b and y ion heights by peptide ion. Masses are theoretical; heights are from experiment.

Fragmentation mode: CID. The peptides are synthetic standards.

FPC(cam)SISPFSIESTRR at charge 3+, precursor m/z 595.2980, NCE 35
(175.119 1) [y(1)]|(245.128 3) [b(2)]|(260.154 1) [y(4)(2+)]|
(324.675 1) [y(5)(2+)]|(331.220 1) [y(2)]|(381.217 1) [y(6)(2+)]|
(405.159 3) [b(3)]|(424.733 1) [y(7)(2+)]|(432.268 1) [y(3)]|
(492.191 1) [b(4)]|(498.267 1) [y(8)(2+)]|(519.300 1) [y(4)]|
(546.793 100) [y(9)(2+)]|(590.309 5) [y(10)(2+)]|(605.275 1) [b(5)]|
(646.852 12) [y(11)(2+)]|(690.367 30) [y(12)(2+)]|(692.307 1) [b(6)]|
(761.426 3) [y(6)]|(770.383 59) [y(13)(2+)]|(805.388 2) [b(14)(2+)]|
(818.909 8) [y(14)(2+)]|(848.458 1) [y(7)]|(936.428 1) [b(8)]|
(995.527 1) [y(8)]|(1023.460 1) [b(9)]|(1092.580 1) [y(9)]|
(1136.544 1) [b(10)]|(1265.587 1) [b(11)]

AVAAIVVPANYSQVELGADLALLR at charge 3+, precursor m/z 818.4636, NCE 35
(242.150 1) [b(3)]|(288.203 3) [y(2)]|(313.187 3) [b(4)]|
(386.240 1) [y(7)(2+)]|(401.287 15) [y(3)]|(426.271 12) [b(5)]|
(471.293 2) [y(9)(2+)]|(472.324 13) [y(4)]|(525.340 22) [b(6)]|
(585.348 8) [y(11)(2+)]|(585.408 8) [y(5)]|(624.408 44) [b(7)]|
(649.377 5) [y(12)(2+)]|(692.893 6) [y(13)(2+)]|(700.435 15) [y(6)]|
(721.461 5) [b(8)]|(771.472 16) [y(7)]|(774.425 15) [y(14)(2+)]|
(792.498 5) [b(9)]|(828.494 29) [y(8)]|(831.446 3) [y(15)(2+)]|
(866.965 6) [y(16)(2+)]|(906.541 4) [b(10)]|(915.491 100) [y(17)(2+)]|
(941.578 9) [y(9)]|(965.026 40) [y(18)(2+)]|(1014.560 41) [y(19)(2+)]|
(1069.604 5) [b(11)]|(1070.620 16) [y(10)]|(1071.102 16) [y(20)(2+)]|
(1106.620 7) [y(21)(2+)]|(1142.139 3) [y(22)(2+)]|(1156.636 1) [b(12)]|
(1169.689 4) [y(11)]|(1191.673 1) [y(23)(2+)]|(1284.695 3) [b(13)]|
(1297.747 3) [y(12)]|(1383.763 2) [b(14)]|(1384.779 2) [y(13)]|
(1512.806 2) [b(15)]|(1547.843 1) [y(14)]|(1625.890 1) [b(16)]|
(1661.886 1) [y(15)]|(1753.948 1) [b(18)]

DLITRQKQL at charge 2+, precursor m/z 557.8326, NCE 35
(229.118 19) [b(2)]|(260.160 12) [y(2)]|(336.711 1) [y(5)(2+)]|
(342.202 5) [b(3)]|(364.208 1) [b(6)(2+)]|(387.235 7) [y(6)(2+)]|
(388.255 8) [y(3)]|(428.256 3) [b(7)(2+)]|(443.250 1) [b(4)]|
(443.777 36) [y(7)(2+)]|(492.285 100) [b(8)(2+)]|(500.319 50) [y(8)(2+)]|
(516.314 5) [y(4)]|(599.351 13) [b(5)]|(672.415 11) [y(5)]|
(727.410 12) [b(6)]|(773.463 47) [y(6)]|(855.505 96) [b(7)]|
(886.547 13) [y(7)]|(983.563 1) [b(8)]

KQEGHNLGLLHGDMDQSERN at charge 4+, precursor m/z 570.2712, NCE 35
(194.099 1) [b(5)(3+)]|(222.116 1) [b(4)(2+)]|(253.122 1) [y(4)(2+)]|
(257.161 1) [b(2)]|(289.162 6) [y(2)]|(290.646 11) [b(5)(2+)]|
(317.151 3) [y(5)(2+)]|(347.667 32) [b(6)(2+)]|(364.205 1) [b(10)(3+)]|
(374.665 1) [y(6)(2+)]|(386.203 5) [b(3)]|(404.209 32) [b(7)(2+)]|
(409.891 10) [b(11)(3+)]|(418.204 11) [y(3)]|(428.898 5) [b(12)(3+)]|
(432.720 5) [b(8)(2+)]|(440.185 3) [y(7)(2+)]|(443.225 1) [b(4)]|
(467.241 42) [b(13)(3+)]|(472.217 1) [y(12)(3+)]|(489.262 9) [b(9)(2+)]|
(491.225 2) [y(13)(3+)]|(497.698 3) [y(8)(2+)]|(505.237 50) [y(4)]|
(510.921 9) [b(14)(3+)]|(526.209 5) [y(9)(2+)]|(528.919 3) [y(14)(3+)]|
(545.804 10) [b(10)(2+)]|(580.284 12) [b(5)]|(591.949 23) [b(16)(3+)]|
(594.739 12) [y(10)(2+)]|(614.333 13) [b(11)(2+)]|(620.960 5) [b(17)(3+)]|
(631.627 19) [y(17)(3+)]|(633.295 26) [y(5)]|(642.844 4) [b(12)(2+)]|
(651.281 11) [y(11)(2+)]|(663.974 2) [b(18)(3+)]|(674.641 11) [y(18)(3+)]|
(694.327 3) [b(6)]|(700.357 10) [b(13)(2+)]|(707.823 6) [y(12)(2+)]|
(736.333 100) [y(13)(2+)]|(748.322 16) [y(6)]|(765.878 7) [b(14)(2+)]|
(792.875 29) [y(14)(2+)]|(807.411 2) [b(7)]|(823.391 29) [b(15)(2+)]|
(849.897 24) [y(15)(2+)]|(864.432 1) [b(8)]|(879.362 12) [y(7)]|
(887.420 6) [b(16)(2+)]|(918.426 1) [y(16)(2+)]|(946.937 1) [y(17)(2+)]|
(977.516 2) [b(9)]|(994.389 3) [y(8)]|(995.458 2) [b(18)(2+)]|
(1011.458 1) [y(18)(2+)]|(1051.411 12) [y(9)]|(1073.508 1) [b(19)(2+)]|
(1075.488 1) [y(19)(2+)]|(1090.600 1) [b(10)]|(1188.470 1) [y(10)]|
(1227.659 1) [b(11)]|(1284.681 1) [b(12)]|(1301.554 1) [y(11)]

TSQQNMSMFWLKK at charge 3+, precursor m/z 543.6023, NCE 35
(189.087 7) [b(2)]|(194.650 1) [y(3)(2+)]|(275.208 1) [y(2)]|
(287.689 1) [y(4)(2+)]|(317.146 1) [b(3)]|(361.223 2) [y(5)(2+)]|
(388.292 1) [y(3)]|(426.744 2) [y(6)(2+)]|(445.204 3) [b(4)]|
(470.260 7) [y(7)(2+)]|(535.780 13) [y(8)(2+)]|(559.247 1) [b(5)]|
(574.371 3) [y(4)]|(592.801 15) [y(9)(2+)]|(656.831 32) [y(10)(2+)]|
(690.288 6) [b(6)]|(720.860 100) [y(11)(2+)]|(721.440 100) [y(5)]|
(764.376 28) [y(12)(2+)]|(777.320 3) [b(7)]|(852.480 2) [y(6)]|
(908.360 1) [b(8)]|(939.512 6) [y(7)]|(1055.428 1) [b(9)]|
(1070.553 1) [y(8)]|(1184.595 1) [y(9)]|(1241.508 1) [b(10)]|
(1354.592 1) [b(11)]

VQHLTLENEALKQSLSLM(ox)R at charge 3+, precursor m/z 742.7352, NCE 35
(228.134 3) [b(2)]|(290.166 1) [b(5)(2+)]|(318.181 1) [y(5)(2+)]|
(322.154 1) [y(2)]|(361.697 1) [y(6)(2+)]|(365.193 20) [b(3)]|
(411.229 1) [b(7)(2+)]|(425.726 2) [y(7)(2+)]|(435.238 2) [y(3)]|
(468.251 1) [b(8)(2+)]|(478.277 10) [b(4)]|(489.774 4) [y(8)(2+)]|
(522.270 9) [y(4)]|(532.772 1) [b(9)(2+)]|(546.316 3) [y(9)(2+)]|
(568.291 3) [b(10)(2+)]|(579.325 4) [b(5)]|(581.834 6) [y(10)(2+)]|
(624.833 1) [b(11)(2+)]|(635.354 7) [y(5)]|(646.356 31) [y(11)(2+)]|
(688.880 2) [b(12)(2+)]|(692.409 5) [b(6)]|(722.387 58) [y(6)]|
(752.910 3) [b(13)(2+)]|(767.898 15) [y(13)(2+)]|(796.426 5) [b(14)(2+)]|
(821.452 4) [b(7)]|(824.440 22) [y(14)(2+)]|(850.445 22) [y(7)]|
(852.968 5) [b(15)(2+)]|(874.964 100) [y(15)(2+)]|(896.484 2) [b(16)(2+)]|
(931.506 81) [y(16)(2+)]|(935.495 2) [b(8)]|(953.026 1) [b(17)(2+)]|
(978.540 8) [y(8)]|(1026.543 2) [b(18)(2+)]|(1064.537 5) [b(9)]|
(1091.624 2) [y(9)]|(1135.574 5) [b(10)]|(1162.661 2) [y(10)]|
(1248.658 9) [b(11)]|(1291.704 1) [y(11)]|(1376.753 2) [b(12)]|
(1405.747 1) [y(12)]|(1504.812 1) [b(13)]|(1534.789 1) [y(13)]|
(1591.844 1) [b(14)]|(1647.873 1) [y(14)]|(1748.921 1) [y(15)]

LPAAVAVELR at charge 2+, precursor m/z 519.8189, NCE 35
(175.119 3) [y(1)]|(211.144 8) [b(2)]|(282.181 5) [b(3)]|
(288.203 25) [y(2)]|(294.179 1) [y(5)(2+)]|(343.713 2) [y(6)(2+)]|
(353.218 10) [b(4)]|(379.232 1) [y(7)(2+)]|(417.246 10) [y(3)]|
(452.287 22) [b(5)]|(463.277 100) [y(9)(2+)]|(516.314 1) [y(4)]|
(523.324 1) [b(6)]|(587.351 53) [y(5)]|(622.392 7) [b(7)]|
(686.420 34) [y(6)]|(751.435 11) [b(8)]|(757.457 18) [y(7)]|
(828.494 34) [y(8)]|(864.519 2) [b(9)]|(925.547 5) [y(9)]

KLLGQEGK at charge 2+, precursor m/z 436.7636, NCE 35
(147.113 3) [y(1)]|(204.134 29) [y(2)]|(231.121 1) [y(4)(2+)]|
(242.186 9) [b(2)]|(270.679 1) [b(5)(2+)]|(316.174 4) [y(6)(2+)]|
(333.177 3) [y(3)]|(335.200 2) [b(6)(2+)]|(355.270 9) [b(3)]|
(363.711 2) [b(7)(2+)]|(412.292 4) [b(4)]|(461.235 3) [y(4)]|
(518.257 33) [y(5)]|(540.350 4) [b(5)]|(631.341 100) [y(6)]|
(669.393 40) [b(6)]|(726.414 8) [b(7)]|(744.425 98) [y(7)]

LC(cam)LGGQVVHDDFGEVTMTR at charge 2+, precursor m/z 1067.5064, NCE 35
(387.206 1) [b(3)]|(407.207 2) [y(3)]|(444.228 1) [b(4)]|
(501.249 1) [b(5)]|(508.255 9) [y(4)]|(540.269 1) [b(10)(2+)]|
(585.758 1) [y(10)(2+)]|(607.323 14) [y(5)]|(629.308 4) [b(6)]|
(654.288 3) [y(11)(2+)]|(671.316 1) [b(12)(2+)]|(699.827 1) [b(13)(2+)]|
(728.376 8) [b(7)]|(736.366 4) [y(6)]|(753.356 1) [y(13)(2+)]|
(793.387 16) [y(7)]|(827.444 11) [b(8)]|(845.896 11) [y(15)(2+)]|
(864.406 1) [b(16)(2+)]|(874.407 17) [y(16)(2+)]|(929.927 1) [b(17)(2+)]|
(930.949 33) [y(17)(2+)]|(940.456 43) [y(8)]|(964.503 23) [b(9)]|
(980.451 1) [b(18)(2+)]|(1010.964 7) [y(18)(2+)]|(1055.483 20) [y(9)]|
(1079.530 13) [b(10)]|(1170.510 41) [y(10)]|(1194.557 27) [b(11)]|
(1307.568 100) [y(11)]|(1341.626 8) [b(12)]|(1398.647 2) [b(13)]|
(1406.637 62) [y(12)]|(1505.705 17) [y(13)]|(1527.690 8) [b(14)]|
(1626.758 11) [b(15)]|(1633.764 1) [y(14)]|(1690.785 4) [y(15)]|
(1727.806 2) [b(16)]|(1747.807 6) [y(16)]|(1858.846 3) [b(17)]|
(1860.891 3) [y(17)]|(1959.894 2) [b(18)]